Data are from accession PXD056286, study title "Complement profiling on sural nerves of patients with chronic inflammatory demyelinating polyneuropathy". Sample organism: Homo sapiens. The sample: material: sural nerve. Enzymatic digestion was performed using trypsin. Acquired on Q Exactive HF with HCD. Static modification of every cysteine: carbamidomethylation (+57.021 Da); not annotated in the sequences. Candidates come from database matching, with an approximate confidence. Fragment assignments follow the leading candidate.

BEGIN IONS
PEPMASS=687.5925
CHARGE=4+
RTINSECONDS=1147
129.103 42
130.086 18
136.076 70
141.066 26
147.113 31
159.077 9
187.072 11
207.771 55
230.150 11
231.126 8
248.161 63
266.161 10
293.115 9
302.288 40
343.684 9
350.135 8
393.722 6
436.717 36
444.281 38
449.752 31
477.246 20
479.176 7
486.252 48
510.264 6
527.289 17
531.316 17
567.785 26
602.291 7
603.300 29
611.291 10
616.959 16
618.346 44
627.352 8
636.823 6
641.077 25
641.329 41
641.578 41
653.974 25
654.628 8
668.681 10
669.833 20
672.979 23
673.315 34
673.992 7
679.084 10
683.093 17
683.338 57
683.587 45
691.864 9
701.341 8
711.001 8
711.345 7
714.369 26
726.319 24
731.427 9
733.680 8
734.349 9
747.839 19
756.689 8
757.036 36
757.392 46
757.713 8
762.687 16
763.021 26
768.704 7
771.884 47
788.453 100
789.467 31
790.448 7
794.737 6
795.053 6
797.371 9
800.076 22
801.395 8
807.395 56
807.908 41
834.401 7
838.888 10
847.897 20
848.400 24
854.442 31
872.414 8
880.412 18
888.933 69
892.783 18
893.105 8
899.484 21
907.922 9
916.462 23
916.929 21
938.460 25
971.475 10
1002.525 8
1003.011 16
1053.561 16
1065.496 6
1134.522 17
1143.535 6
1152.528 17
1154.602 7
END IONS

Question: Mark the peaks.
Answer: y1-H2O (129.103), y1-NH3 (130.086), imm Y (136.076), y1 (147.113), a2 (159.077), b2 (187.072), y2-H2O (230.150), y2 (248.161), y5++ (266.161), internal YE (293.115), b3 (350.135), b7++ (436.717), y4 (444.281), y9-H2O++ (449.752), b8-H2O++ (477.246), b4 (479.176), b8++ (486.252), y10++ (527.289), y5 (531.316), b9++ (567.785), b10++ (603.300), b15+++ (611.291), y6 (618.346), y12++ (627.352), y22++++ (641.077), y22++++ isotope (641.329), y22++++ 2nd isotope (641.578), b16+++ (653.974), y18+++ (668.681), y23++++ (669.833), b17+++ (672.979), b17+++ isotope (673.315), p-H2O++++ (683.093), p-NH3++++ (683.338), p-NH3++++ isotope (683.587), y13++ (691.864), y19+++ (714.369), b6-H2O (726.319), y7 (731.427), b12++ (747.839), b20+++ (768.704), y14++ (771.884), y8 (788.453), b13++ (797.371), y21+++ (800.076), y15++ (807.395), b14-H2O++ (838.888), b14++ (847.897), b14++ isotope (848.400), y22+++ (854.442), b7 (872.414), y16-NH3++ (880.412), y16++ (888.933), y23+++ (892.783), y9-NH3 (899.484), b15-NH3++ (907.922), y17++ (938.460), y18++ (1002.525), y10 (1053.561), b18++ (1065.496), b20-H2O++ (1143.535), b20++ (1152.528), y11 (1154.602)

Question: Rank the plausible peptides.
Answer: ADYEKHKVYACEVTHQGLSSPVTK (confidence 99%)